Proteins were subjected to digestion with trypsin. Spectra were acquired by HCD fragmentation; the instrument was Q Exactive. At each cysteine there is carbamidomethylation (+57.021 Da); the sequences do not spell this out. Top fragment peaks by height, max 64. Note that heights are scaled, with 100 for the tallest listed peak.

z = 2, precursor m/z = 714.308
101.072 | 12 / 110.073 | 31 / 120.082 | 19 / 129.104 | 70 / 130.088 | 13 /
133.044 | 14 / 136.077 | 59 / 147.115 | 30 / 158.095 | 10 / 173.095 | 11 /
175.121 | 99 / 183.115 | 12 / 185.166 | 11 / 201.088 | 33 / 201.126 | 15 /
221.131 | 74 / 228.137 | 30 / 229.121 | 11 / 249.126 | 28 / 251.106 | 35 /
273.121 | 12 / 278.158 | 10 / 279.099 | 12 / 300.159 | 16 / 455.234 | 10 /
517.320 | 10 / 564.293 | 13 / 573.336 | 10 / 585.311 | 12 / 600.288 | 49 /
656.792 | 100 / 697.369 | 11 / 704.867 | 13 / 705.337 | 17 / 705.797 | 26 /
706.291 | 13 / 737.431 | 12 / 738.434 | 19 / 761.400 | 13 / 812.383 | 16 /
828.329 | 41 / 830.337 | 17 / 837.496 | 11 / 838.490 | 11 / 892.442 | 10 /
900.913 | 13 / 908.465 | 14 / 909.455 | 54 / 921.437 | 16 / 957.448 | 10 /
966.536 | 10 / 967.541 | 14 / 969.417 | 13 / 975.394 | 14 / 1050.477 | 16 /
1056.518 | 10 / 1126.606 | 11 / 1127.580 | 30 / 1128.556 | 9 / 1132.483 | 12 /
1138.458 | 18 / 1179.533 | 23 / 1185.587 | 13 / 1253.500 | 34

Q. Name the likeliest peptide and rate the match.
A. DYYRDDFYDR
Confidence in the match: confident, 99%

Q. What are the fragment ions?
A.
  120.082 imm. F
  136.077 imm. Y
  158.095 y1-NH3
  175.121 y1
  251.106 a2
  273.121 y2-NH3
  279.099 b2
  600.288 y4
  656.792 y9(2+)
  705.797 precursor-NH3(2+)
  828.329 b6
  830.337 y6
  969.417 y7-NH3
  975.394 b7
  1132.483 y8-NH3
  1138.458 b8
  1253.500 b9

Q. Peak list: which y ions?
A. y1, y4, y6 and y9.

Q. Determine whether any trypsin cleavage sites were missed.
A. Missed after R4; count 1.

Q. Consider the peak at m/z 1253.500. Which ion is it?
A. Ion: b9. m/z: 1253.500. Corresponds to the first 9 residues (DYYRDDFYD), charge 1+.

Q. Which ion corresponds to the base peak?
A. The ion y9(2+) accounts for m/z 656.792: the last 9 residues (YYRDDFYDR), charge 2+.